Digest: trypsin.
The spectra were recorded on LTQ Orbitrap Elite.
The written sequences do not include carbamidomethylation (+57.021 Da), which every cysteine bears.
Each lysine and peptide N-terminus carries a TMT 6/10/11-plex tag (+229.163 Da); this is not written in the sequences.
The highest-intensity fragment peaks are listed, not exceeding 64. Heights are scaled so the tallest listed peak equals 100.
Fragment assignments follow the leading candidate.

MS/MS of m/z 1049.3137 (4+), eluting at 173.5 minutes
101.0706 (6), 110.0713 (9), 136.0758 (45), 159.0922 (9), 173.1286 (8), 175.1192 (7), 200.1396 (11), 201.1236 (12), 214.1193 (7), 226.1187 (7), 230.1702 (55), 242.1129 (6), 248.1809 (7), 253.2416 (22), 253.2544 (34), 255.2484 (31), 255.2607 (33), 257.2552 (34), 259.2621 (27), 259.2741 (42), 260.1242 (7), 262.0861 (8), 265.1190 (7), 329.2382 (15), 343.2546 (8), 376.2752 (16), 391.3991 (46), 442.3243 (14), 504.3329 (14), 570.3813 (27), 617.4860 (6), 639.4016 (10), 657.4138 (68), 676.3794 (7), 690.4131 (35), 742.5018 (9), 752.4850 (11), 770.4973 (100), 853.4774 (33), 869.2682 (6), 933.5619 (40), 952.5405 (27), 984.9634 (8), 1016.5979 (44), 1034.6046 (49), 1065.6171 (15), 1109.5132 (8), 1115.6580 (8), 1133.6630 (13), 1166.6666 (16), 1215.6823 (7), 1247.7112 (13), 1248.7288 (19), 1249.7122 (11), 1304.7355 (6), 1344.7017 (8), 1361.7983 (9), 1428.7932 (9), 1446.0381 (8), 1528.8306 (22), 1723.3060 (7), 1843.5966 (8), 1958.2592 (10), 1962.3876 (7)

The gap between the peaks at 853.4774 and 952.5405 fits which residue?
That is a gap of 99.0631, so it matches valine (V) (residue mass 99.0684).

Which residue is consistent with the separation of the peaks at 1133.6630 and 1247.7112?
The interval measures 114.0482 and matches asparagine (N), residue mass 114.0429.

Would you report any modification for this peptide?
Negative.

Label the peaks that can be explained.
y1 (376.2752), y2 (504.3329), y3 (690.4131), y4 (853.4774), y5 (952.5405), y6 (1065.6171), y7 (1166.6666), y10 (1528.8306), b1 (329.2382), b2 (442.3243), b3 (570.3813), b4 (657.4138), b5 (770.4973), b6 (933.5619), b7 (1034.6046), b8 (1133.6630), b9 (1247.7112), b4-H2O (639.4016), b5-H2O (752.4850), b7-H2O (1016.5979), b8-H2O (1115.6580), a5 (742.5018), int SL-CO (173.1286), int SL (201.1236), int VN (214.1193), int PQ (226.1187), int SAT-H2O (242.1129), int SAT (260.1242), int CT (262.0861), int YT (265.1190), int PQHTIV (676.3794), imm. Q (101.0706), imm. H (110.0713), imm. Y (136.0758), imm. W (159.0922), cleaved tag (230.1702)

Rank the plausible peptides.
VLQSLYTVNIGQSATLECTVTASPQHTIVYWQK [very high, 99%]

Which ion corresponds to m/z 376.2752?
That's y1 at m/z 376.2752, in other words the last residue (K), charge 1+.

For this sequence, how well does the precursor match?
Computed m/z 1049.3132, giving +0.5 ppm error.

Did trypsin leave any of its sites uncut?
None.